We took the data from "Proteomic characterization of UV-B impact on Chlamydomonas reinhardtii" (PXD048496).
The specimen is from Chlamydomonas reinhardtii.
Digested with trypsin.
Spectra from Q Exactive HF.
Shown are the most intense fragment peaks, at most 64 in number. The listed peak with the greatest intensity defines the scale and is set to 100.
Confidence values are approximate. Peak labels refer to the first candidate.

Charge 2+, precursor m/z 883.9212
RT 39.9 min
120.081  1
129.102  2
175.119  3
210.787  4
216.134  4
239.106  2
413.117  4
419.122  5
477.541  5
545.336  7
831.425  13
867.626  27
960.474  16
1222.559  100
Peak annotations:
y1: 175.119
y5: 545.336
y8: 831.425
y9: 960.474
y11: 1222.559
internal-SK: 216.134
imm F: 120.081
Top candidate: (-17.03)-QAFSKFDENGDGVITR - fairly confident, 90%
PTMs: cyclisation to pyroglutamate on the N-terminus
Monoisotopic mass: 1765.8271 Da
Mass error: +0.4 ppm
Share of listed intensity explained: 75%
Stretches of unproven order: Q1-K5, F6-D7, N9-D11, G12-T15